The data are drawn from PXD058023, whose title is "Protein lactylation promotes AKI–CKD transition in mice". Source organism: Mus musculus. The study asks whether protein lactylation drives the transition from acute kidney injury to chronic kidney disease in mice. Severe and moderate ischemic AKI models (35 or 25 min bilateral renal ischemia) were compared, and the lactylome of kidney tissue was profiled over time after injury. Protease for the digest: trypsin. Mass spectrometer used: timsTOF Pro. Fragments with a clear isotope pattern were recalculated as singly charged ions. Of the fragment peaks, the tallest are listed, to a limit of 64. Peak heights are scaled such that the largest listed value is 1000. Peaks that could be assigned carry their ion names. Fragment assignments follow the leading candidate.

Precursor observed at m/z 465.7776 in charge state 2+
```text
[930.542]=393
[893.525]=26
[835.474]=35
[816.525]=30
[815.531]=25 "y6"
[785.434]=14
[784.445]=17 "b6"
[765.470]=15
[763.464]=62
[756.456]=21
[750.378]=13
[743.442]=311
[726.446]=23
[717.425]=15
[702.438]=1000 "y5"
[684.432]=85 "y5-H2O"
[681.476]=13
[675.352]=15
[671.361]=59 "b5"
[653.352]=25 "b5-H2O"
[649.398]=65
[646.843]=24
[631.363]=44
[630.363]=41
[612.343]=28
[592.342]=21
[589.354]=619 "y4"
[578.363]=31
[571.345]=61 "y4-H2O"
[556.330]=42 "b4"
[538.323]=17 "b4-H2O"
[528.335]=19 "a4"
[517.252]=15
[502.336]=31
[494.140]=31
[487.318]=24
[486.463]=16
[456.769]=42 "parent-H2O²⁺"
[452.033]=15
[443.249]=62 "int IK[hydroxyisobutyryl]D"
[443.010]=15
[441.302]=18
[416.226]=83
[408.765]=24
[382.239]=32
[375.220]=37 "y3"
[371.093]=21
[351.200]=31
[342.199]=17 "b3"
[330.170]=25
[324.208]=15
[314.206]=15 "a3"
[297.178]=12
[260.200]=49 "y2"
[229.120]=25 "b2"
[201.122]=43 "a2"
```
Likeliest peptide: DLIK[hydroxyisobutyryl]DLK
Confidence: 90%
Modifications: hydroxyisobutyrylation on K4; Molecular formula: C42H75N9O14; Calculated monoisotopic mass: 929.5433 Da; Precursor mass error: -2.9 ppm; Explained intensity: 58%; Cleavages seen: 6 of 6; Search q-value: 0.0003; Precursor neutral mass: 929.541 Da; Order not shown by the fragments: none